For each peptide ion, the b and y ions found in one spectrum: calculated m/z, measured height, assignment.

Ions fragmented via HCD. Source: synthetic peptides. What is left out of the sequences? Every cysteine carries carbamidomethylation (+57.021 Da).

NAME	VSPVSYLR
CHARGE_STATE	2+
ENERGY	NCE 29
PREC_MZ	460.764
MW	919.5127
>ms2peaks
175.12 3% (y1)
187.11 14% (b2)
284.16 3% (b3)
367.71 100% (y6++)
411.23 7% (y7++)
451.27 4% (y3)
538.30 59% (y4)
637.37 25% (y5)
734.42 49% (y6)
821.45 8% (y7)
END

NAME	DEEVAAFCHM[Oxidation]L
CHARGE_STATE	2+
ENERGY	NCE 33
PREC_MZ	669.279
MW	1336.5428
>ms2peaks
132.10 8% (y1)
245.08 100% (b2)
279.14 6% (y2)
374.12 82% (b3)
416.20 30% (y3)
473.19 10% (b4)
544.22 4% (b5)
576.23 15% (y4)
615.26 2% (b6)
723.30 15% (y5)
794.33 20% (y6)
865.37 31% (y7)
964.44 8% (y8)
END

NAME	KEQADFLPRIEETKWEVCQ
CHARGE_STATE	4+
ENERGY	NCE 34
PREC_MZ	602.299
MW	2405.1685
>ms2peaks
147.08 100% (y1)
258.14 5% (b2)
307.11 22% (y2)
386.20 4% (b3)
543.29 4% (b9++)
572.27 15% (b5)
624.66 4% (b15+++)
664.35 5% (b11++)
667.67 17% (b16+++)
700.70 10% (b17+++)
719.34 13% (b6)
728.88 8% (b12++)
739.36 6% (y11++)
779.40 16% (b13++)
832.42 6% (b7)
843.45 20% (b14++)
936.49 5% (b15++)
END

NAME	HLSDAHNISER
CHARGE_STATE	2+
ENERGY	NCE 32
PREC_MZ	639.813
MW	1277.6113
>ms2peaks
175.12 12% (y1)
251.15 64% (b2)
338.18 3% (b3)
391.19 5% (y3)
413.71 3% (y7++)
453.21 8% (b4)
504.28 4% (y4)
514.74 8% (y9++)
524.25 5% (b5)
571.28 16% (y10++)
618.32 9% (y5)
755.38 10% (y6)
826.42 29% (y7)
941.44 11% (y8)
1028.48 100% (y9)
1141.56 22% (y10)
END

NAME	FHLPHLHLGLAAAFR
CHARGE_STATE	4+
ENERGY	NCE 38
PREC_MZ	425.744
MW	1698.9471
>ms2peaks
175.12 50% (y1)
285.13 100% (b2)
316.67 4% (b5++)
322.19 40% (y2)
393.22 67% (y3)
398.22 52% (b3)
441.74 23% (b7++)
464.26 63% (y4)
498.28 3% (b8++)
526.79 13% (b9++)
535.30 32% (y5)
632.33 9% (b5)
648.38 1% (y6)
705.40 4% (y7)
745.41 18% (b6)
818.49 3% (y8)
882.47 3% (b7)
955.55 1% (y9)
END

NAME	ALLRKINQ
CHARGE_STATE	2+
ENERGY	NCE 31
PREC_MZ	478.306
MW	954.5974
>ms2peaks
147.08 96% (y1)
185.13 50% (b2)
261.12 61% (y2)
298.21 5% (b3)
348.25 13% (b6++)
386.25 16% (y6++)
405.27 27% (b7++)
442.79 22% (y7++)
454.31 29% (b4)
502.30 8% (y4)
582.41 71% (b5)
658.40 24% (y5)
695.49 88% (b6)
771.48 98% (y6)
809.54 100% (b7)
884.57 7% (y7)
END

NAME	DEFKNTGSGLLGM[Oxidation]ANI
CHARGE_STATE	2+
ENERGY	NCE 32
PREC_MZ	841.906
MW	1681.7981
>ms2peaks
132.10 11% (y1)
245.08 100% (b2)
246.14 86% (y2)
317.18 58% (y3)
392.15 32% (b3)
464.22 15% (y4)
468.71 6% (b9++)
520.24 14% (b4)
521.24 41% (y5)
525.25 22% (b10++)
581.79 12% (b11++)
610.30 44% (b12++)
683.82 12% (b13++)
719.34 4% (b14++)
735.33 32% (b6)
792.35 15% (b7)
804.43 9% (y8)
879.38 12% (b8)
891.46 4% (y9)
936.41 31% (b9)
948.48 6% (y10)
1049.49 50% (b10)
1162.57 41% (b11)
1163.57 16% (y12)
1219.60 20% (b12)
1291.67 5% (y13)
1366.63 4% (b13)
END

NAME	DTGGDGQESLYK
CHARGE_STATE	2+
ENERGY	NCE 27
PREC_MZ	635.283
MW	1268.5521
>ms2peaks
147.11 26% (y1)
217.08 65% (b2)
274.10 5% (b3)
310.18 42% (y2)
331.12 15% (b4)
423.26 12% (y3)
446.15 13% (b5)
470.22 5% (y8++)
498.74 3% (y9++)
503.17 2% (b6)
510.29 27% (y4)
527.25 26% (y10++)
577.77 14% (y11++)
631.23 5% (b7)
639.33 29% (y5)
760.27 3% (b8)
767.39 10% (y6)
824.41 46% (y7)
847.31 2% (b9)
939.44 24% (y8)
960.39 2% (b10)
996.46 32% (y9)
1053.48 100% (y10)
1123.45 2% (b11)
END

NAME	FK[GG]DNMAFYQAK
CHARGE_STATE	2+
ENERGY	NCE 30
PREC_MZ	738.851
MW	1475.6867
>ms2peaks
147.11 23% (y1)
218.15 24% (y2)
346.21 21% (y3)
390.21 14% (b2)
505.24 11% (b3)
509.27 38% (y4)
619.28 6% (b4)
656.34 27% (y5)
665.32 15% (y10++)
727.38 31% (y6)
821.36 12% (b6)
858.42 20% (y7)
968.43 17% (b7)
972.46 32% (y8)
1087.49 100% (y9)
1131.49 9% (b8)
END

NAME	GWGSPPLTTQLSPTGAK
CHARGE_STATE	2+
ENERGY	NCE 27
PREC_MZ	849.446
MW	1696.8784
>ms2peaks
244.11 6% (b2)
301.13 2% (b3)
388.16 5% (b4)
473.27 3% (y5)
485.21 2% (b5)
560.30 3% (y6)
607.34 2% (y12++)
655.87 100% (y13++)
673.39 1% (y7)
695.35 2% (b7)
699.39 3% (y14++)
727.90 1% (y15++)
801.45 1% (y8)
902.49 3% (y9)
1003.54 4% (y10)
1213.68 8% (y12)
1310.73 15% (y13)
1454.78 2% (y15)
END

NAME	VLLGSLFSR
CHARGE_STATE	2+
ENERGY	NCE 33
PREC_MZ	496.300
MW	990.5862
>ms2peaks
175.12 3% (y1)
213.16 29% (b2)
262.15 2% (y2)
409.22 9% (y3)
522.30 6% (y4)
609.34 10% (y5)
666.36 58% (y6)
779.44 100% (y7)
892.53 13% (y8)
END